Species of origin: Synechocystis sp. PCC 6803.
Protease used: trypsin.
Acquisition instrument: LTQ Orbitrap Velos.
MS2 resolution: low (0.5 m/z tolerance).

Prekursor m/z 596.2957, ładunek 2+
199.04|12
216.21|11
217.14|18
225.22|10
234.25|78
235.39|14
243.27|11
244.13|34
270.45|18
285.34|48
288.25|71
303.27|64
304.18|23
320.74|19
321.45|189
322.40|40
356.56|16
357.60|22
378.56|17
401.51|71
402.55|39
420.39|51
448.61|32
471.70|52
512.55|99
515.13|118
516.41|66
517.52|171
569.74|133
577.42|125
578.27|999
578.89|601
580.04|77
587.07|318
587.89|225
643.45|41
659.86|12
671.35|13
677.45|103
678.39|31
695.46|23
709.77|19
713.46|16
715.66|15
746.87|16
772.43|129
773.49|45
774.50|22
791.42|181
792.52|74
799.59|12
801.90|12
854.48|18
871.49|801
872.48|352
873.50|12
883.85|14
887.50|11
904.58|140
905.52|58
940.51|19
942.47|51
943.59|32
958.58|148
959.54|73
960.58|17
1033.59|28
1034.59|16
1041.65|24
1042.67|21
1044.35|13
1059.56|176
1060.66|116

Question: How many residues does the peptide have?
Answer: It has 11 residues.

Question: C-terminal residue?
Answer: Residue: asparagine (N).

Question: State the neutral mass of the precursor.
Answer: Applying (m/z − 1.00728) × 2 yields 1190.577 Da.

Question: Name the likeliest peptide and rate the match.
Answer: SAELNKEVSTN
How sure: 99%

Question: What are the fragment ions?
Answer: 234.25 (y2), 288.25 (b3), 303.27 (y3-H2O), 321.45 (y3), 420.39 (y4), 515.13 (b5), 517.52 (y9^2+), 587.07 (parent-H2O^2+), 643.45 (b6), 677.45 (y6), 678.39 (y6 isotope), 772.43 (b7), 791.42 (y7), 792.52 (y7 isotope), 871.49 (b8), 872.48 (b8 isotope), 904.58 (y8), 905.52 (y8 isotope), 958.58 (b9), 959.54 (b9 isotope), 1033.59 (y9), 1034.59 (y9 isotope), 1041.65 (b10-H2O), 1059.56 (b10), 1060.66 (b10 isotope)

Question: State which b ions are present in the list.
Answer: b3, b5, b6, b7, b8, b9 and b10.

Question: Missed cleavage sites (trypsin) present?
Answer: missed=1; after K6.